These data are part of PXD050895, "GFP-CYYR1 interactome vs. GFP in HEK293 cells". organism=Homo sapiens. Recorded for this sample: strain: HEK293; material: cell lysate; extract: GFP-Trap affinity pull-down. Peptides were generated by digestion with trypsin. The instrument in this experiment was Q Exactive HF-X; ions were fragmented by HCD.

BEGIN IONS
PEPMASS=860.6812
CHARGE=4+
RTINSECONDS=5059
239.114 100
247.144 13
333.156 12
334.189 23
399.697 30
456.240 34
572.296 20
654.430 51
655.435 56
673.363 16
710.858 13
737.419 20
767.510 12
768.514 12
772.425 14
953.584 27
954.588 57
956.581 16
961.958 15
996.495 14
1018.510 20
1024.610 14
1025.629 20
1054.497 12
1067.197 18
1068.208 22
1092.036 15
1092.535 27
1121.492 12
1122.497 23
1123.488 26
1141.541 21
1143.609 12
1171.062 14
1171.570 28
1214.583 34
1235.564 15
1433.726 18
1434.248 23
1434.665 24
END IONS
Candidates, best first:
  THPVHPELVSGTFLCLDCQTVIRDVEQQFK	uncertain, 60%
  anything else	uncertain, 40%
Precursor neutral mass: 3438.696 Da
Peak labels:
239.11: b2
572.30: b5
399.70: b7(2+)
456.24: b8(2+)
673.36: y11-17(2+)
334.19: int(HPV)
Further peaks fit a co-eluting peptide: TFSHELSDFGLESTAGEIPVVAIR, 3+, precursor 859.10. Ions: y6 654.43, y7 767.51, y9 953.58, y10 1024.61, b10 1121.49